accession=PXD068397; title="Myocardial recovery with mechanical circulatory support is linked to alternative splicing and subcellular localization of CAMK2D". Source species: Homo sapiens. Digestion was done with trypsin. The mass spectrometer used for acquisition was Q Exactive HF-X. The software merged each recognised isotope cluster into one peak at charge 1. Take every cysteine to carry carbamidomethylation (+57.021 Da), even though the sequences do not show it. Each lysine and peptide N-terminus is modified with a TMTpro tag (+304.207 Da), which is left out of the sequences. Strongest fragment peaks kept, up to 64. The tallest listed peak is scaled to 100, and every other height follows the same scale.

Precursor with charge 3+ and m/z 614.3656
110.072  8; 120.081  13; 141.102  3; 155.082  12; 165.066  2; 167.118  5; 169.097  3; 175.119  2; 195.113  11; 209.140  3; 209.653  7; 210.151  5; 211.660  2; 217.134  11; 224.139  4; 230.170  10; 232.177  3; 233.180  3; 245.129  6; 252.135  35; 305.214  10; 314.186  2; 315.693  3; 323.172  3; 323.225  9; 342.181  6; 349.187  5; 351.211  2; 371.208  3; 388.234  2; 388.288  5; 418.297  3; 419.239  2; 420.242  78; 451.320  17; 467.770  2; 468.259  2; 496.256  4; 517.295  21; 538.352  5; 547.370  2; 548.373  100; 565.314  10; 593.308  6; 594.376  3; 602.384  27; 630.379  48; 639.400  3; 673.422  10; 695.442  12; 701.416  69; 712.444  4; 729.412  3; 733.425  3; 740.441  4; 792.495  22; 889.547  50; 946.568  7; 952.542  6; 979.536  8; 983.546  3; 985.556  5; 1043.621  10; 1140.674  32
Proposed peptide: DPIAPPGPPFPK
ID confidence: 99%
Mods: only the fixed ones
Formula: C76[13C]14H139N15[15N]4O21
Calculated monoisotopic mass: 1840.0744 Da
Precursor error: +0.3 ppm
Matched intensity: 83%
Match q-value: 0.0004
Taxon: Homo sapiens
Neutral mass: 1840.075 Da
Fragment annotation:
  120.081 Imm-F
  141.102 int. AP-CO
  155.082 int. PG
  167.118 int. PP-CO
  169.097 int. AP
  195.113 int. PP
  217.134 int. PF-CO
  245.129 int. PF
  252.135 int. PPG
  305.214 intact tag
  323.172 int. APPG
  342.181 int. PPF
  349.187 int. PPGP
  388.234 y4-NH3²⁺
  420.242 b1
  451.320 y1
  496.256 int. PGPPF
  517.295 b2
  548.373 y2
  593.308 int. PPGPPF
  602.384 a3
  630.379 b3
  673.422 a4
  695.442 y3
  701.416 b4
  792.495 y4
  889.547 y5
  946.568 y6
  952.542 b7
  1043.621 y7
  1140.674 y8